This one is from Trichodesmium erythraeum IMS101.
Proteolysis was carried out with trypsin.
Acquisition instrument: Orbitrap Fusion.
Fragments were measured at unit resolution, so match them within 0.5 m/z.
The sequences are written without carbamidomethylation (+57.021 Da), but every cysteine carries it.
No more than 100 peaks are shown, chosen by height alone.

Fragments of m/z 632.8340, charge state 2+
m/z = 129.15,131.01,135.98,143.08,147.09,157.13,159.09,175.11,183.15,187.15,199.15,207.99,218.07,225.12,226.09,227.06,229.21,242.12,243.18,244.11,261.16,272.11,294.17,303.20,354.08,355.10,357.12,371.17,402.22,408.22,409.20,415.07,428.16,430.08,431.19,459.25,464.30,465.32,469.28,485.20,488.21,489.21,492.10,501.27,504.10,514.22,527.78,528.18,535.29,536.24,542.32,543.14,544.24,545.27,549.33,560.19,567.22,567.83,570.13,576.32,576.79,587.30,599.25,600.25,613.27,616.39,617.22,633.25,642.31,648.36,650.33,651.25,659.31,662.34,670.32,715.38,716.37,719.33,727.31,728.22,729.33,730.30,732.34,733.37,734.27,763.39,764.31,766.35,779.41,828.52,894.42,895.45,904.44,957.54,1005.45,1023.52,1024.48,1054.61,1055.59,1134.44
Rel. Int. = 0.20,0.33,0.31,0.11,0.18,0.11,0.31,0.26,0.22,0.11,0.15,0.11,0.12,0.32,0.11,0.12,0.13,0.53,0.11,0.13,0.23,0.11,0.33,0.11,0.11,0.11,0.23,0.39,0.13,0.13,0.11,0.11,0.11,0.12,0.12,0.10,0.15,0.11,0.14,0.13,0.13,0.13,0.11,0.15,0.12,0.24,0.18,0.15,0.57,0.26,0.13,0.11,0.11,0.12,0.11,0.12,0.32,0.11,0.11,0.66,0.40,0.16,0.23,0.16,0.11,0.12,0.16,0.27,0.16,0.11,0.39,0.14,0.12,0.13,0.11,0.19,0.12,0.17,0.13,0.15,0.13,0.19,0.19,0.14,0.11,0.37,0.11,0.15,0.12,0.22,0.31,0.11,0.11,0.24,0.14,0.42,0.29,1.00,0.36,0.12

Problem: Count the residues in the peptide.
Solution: The peptide has 11 residues.

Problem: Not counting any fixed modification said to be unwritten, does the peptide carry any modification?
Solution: No reportable modification.

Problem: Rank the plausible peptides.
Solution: LQEMIDAGIFK
Confidence: confident, 99%

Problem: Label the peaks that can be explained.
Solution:
147.09,y1
225.12,b2-NH3
242.12,b2
294.17,y2
354.08,b3-NH3
371.17,b3
464.30,y4
485.20,b4-NH3
535.29,y5
536.24,y5 isotope
576.32,y10++
650.33,y6
651.25,y6 isotope
730.30,b6
763.39,y7
764.31,y7 isotope
894.42,y8
895.45,y8 isotope
1005.45,y9-H2O
1023.52,y9
1024.48,y9 isotope

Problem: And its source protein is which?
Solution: Uncharacterized protein (Tery_0869, Q117Q0), residues 859 to 869.